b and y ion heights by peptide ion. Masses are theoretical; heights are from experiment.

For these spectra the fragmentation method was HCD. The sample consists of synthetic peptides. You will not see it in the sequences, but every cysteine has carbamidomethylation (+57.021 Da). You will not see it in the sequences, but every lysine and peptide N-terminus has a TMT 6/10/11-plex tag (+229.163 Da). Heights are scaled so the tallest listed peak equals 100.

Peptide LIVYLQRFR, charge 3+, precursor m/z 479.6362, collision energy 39
175.119 [40][y(1)] 239.648 [3][y(3)^2+] 303.677 [4][y(4)^2+] 322.187 [21][y(2)] 343.254 [47][b(1)] 360.219 [5][y(5)^2+] 441.751 [7][y(6)^2+] 456.338 [97][b(2)]
478.288 [4][y(3)] 491.285 [14][y(7)^2+] 547.827 [27][y(8)^2+] 555.407 [100][b(3)] 558.361 [18][b(7)^2+] 606.347 [8][y(4)] 631.895 [5][b(8)^2+] 718.470 [37][b(4)]
831.554 [5][b(5)] 882.494 [7][y(6)] 959.613 [1][b(6)] 981.563 [4][y(7)]

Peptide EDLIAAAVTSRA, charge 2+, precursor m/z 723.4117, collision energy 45
246.156 [9][y(2)] 333.188 [12][y(3)] 434.236 [7][y(4)] 533.304 [7][y(5)] 587.324 [100][b(3)] 604.341 [8][y(6)] 675.378 [11][y(7)] 700.408 [39][b(4)]
746.416 [8][y(8)] 771.445 [46][b(5)] 842.482 [37][b(6)] 859.500 [25][y(9)] 913.519 [19][b(7)] 1012.588 [2][b(8)]

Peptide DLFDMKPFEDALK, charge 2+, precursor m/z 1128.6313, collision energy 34
345.197 [22][b(1)] 376.276 [53][y(1)] 458.281 [18][b(2)] 489.360 [11][y(2)] 560.397 [80][y(3)] 605.350 [18][b(3)] 675.424 [12][y(4)] 703.426 [11][y(8)^2+]
720.377 [69][b(4)] 768.947 [100][y(9)^2+] 826.460 [8][y(10)^2+] 848.936 [25][b(10)^2+] 851.417 [9][b(5)] 884.455 [10][b(11)^2+] 940.997 [9][b(12)^2+] 956.536 [45][y(12)^2+]
1048.588 [79][y(7)] 1208.675 [56][b(6)] 1405.846 [13][y(8)] 1536.886 [18][y(9)] 1696.866 [15][b(10)]

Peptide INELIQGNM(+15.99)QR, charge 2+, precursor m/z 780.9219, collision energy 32
175.119 [54][y(1)] 303.178 [22][y(2)] 343.254 [98][b(1)] 450.213 [2][y(3)] 457.297 [34][b(2)] 564.256 [2][y(4)] 586.340 [86][b(3)] 621.277 [12][y(5)]
699.424 [100][b(4)] 812.508 [88][b(5)] 862.420 [12][y(7)] 940.567 [41][b(6)] 975.504 [13][y(8)] 997.588 [15][b(7)] 1104.547 [5][y(9)] 1111.631 [20][b(8)]
1218.590 [20][y(10)] 1258.666 [3][b(9)] 1386.725 [4][b(10)]

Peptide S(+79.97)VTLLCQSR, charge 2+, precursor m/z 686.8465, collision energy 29
175.119 [71][y(1)] 262.151 [25][y(2)] 390.210 [24][y(3)] 397.169 [100][b(1)] 496.237 [8][b(2)] 550.240 [63][y(4)] 663.324 [79][y(5)] 710.369 [31][b(4)]
776.408 [49][y(6)] 823.453 [56][b(5)] 877.456 [85][y(7)] 976.524 [82][y(8)] 983.483 [13][b(6)] 1111.542 [8][b(7)]

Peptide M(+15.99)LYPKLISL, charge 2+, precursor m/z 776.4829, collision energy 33
219.134 [4][y(2)] 332.218 [1][y(3)] 377.206 [41][b(1)] 490.290 [27][b(2)] 531.842 [1][y(7)^2+] 554.335 [20][b(5)^2+] 610.878 [62][b(6)^2+] 653.353 [36][b(3)]
667.420 [100][b(7)^2+] 710.936 [38][b(8)^2+] 802.560 [3][y(5)] 899.613 [58][y(6)] 1062.676 [20][y(7)] 1175.760 [17][y(8)] 1333.832 [12][b(7)]

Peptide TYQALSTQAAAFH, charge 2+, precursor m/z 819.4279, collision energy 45
156.077 [100][y(1)] 303.145 [12][y(2)] 331.218 [18][b(1)] 374.182 [2][y(3)] 494.281 [18][b(2)] 622.340 [51][b(3)] 693.377 [62][b(4)] 806.461 [21][b(5)]
893.493 [8][b(6)] 994.541 [3][b(7)] 1122.599 [2][b(8)]